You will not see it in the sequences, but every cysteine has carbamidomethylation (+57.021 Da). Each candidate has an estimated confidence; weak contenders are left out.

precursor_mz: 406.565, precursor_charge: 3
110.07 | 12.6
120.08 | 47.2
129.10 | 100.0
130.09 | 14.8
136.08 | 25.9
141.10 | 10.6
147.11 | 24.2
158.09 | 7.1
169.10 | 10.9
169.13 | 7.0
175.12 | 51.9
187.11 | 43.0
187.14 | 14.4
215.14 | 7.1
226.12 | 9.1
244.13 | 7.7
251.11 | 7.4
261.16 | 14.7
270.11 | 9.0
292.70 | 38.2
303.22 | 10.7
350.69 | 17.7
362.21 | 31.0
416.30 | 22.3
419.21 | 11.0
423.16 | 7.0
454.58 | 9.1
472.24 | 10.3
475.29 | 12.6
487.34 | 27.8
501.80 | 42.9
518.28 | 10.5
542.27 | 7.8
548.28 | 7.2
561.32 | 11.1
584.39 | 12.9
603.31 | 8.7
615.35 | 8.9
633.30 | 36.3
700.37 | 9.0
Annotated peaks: 147.11 (y1 +K) | 261.16 (y2 +N) | 362.21 (y3 +T) | 475.29 (y4 +I) | 472.24 (b4) | 129.10 (y1-H2O) | 130.09 (y1-NH3) | 244.13 (y2-NH3) | 615.35 (y6-H2O)
Suggested sequence: LKDDLGTITNK
ID confidence: very strong, 99%
Molecular formula: C52H92N14O19; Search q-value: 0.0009; Species: Homo sapiens; Precursor neutral mass: 1216.673 Da; Order not fixed by the main ion series: L1-D4, L5-T7

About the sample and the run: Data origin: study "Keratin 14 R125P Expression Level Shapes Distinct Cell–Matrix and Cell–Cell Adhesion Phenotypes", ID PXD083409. Organism(s): Homo sapiens. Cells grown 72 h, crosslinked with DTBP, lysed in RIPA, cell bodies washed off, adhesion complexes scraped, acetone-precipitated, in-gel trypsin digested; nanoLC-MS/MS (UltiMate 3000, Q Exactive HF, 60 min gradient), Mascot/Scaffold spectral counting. The proteins were cleaved with trypsin. MS used: Q Exactive HF.